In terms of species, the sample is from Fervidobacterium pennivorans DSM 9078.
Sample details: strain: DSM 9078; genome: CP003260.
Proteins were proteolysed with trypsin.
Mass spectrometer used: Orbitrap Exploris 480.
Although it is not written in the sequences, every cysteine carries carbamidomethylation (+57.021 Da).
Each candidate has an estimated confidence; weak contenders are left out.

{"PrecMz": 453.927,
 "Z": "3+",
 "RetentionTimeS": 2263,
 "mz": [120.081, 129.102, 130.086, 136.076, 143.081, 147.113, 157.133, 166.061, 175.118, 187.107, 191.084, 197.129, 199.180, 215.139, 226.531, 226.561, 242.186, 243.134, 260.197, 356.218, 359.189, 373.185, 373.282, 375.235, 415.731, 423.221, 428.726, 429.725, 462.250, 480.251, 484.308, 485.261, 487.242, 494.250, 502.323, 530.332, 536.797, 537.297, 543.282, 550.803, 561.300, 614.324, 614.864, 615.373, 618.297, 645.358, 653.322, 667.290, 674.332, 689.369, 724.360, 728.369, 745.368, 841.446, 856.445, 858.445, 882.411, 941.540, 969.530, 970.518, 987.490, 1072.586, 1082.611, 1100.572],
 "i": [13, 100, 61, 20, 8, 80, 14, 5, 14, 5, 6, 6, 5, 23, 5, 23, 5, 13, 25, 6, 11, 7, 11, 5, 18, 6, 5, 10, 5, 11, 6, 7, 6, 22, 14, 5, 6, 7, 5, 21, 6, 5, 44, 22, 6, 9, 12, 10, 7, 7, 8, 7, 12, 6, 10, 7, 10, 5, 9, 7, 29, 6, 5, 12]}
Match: MKREEALELLK [99%]
Modifications: none
Molecular formula: C59H106N16O18S
Calculated monoisotopic mass: 1358.7592 Da
Backbone bonds with an ion: 7 of 10
Protein: Domain HDIG-containing protein (Ferpe_0948, H9UC15)
Species: Fervidobacterium pennivorans
Measured neutral mass: 1358.759 Da
Peak identities:
147.113  y1
260.197  y2
373.282  y3
502.323  y4
614.864  y10^2
674.332  b5
745.368  b6
373.185  b6^2
858.445  b7
429.725  b7^2
987.490  b8
494.250  b8^2
1100.572  b9
129.102  y1-H2O
130.086  y1-NH3
242.186  y2-H2O
484.308  y4-H2O
1082.611  y9-H2O
1072.586  a9
356.218  int. LEL